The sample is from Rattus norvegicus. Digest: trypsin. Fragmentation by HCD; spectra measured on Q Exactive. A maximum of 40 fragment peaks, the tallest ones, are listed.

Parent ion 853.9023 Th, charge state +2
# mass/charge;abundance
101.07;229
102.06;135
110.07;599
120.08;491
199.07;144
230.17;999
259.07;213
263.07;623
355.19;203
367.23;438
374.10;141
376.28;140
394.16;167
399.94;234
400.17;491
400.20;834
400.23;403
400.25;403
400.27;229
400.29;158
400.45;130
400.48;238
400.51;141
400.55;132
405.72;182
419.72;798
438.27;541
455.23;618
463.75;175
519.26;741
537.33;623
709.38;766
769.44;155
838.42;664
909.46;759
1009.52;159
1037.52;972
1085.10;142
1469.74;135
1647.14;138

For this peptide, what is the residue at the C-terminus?
Leucine or isoleucine, symbol L/I.

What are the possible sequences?
[+229.1629]-HAVGDEAQFEM[+15.9949]DI (0.99)

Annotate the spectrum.
y3 +M[+15.9949]DI = 394.16; b1 +[+229.1629]-H = 367.23; b2 +A = 438.27; b3 +V = 537.33; b5 +GD = 709.38; b6 +E = 838.42; b6 2+ = 419.72; b7 +A = 909.46; b7 2+ = 455.23; b8 +Q = 1037.52; b8 2+ = 519.26; a8 = 1009.52; internal M[+15.9949]D = 263.07; Q immonium = 101.07; E immonium = 102.06; H immonium = 110.07; F immonium = 120.08; tag ion = 230.17

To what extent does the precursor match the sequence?
The error is +4.7 ppm, given a calculated m/z of 853.8983.

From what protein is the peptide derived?
Eukaryotic translation initiation factor 4E binding protein 2 (Eif4ebp2, A0A0G2K113), residues 108 to 120.

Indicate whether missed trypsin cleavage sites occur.
The peptide contains none.

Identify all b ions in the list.
b1, b2, b3, b5, b6, b7 and b8.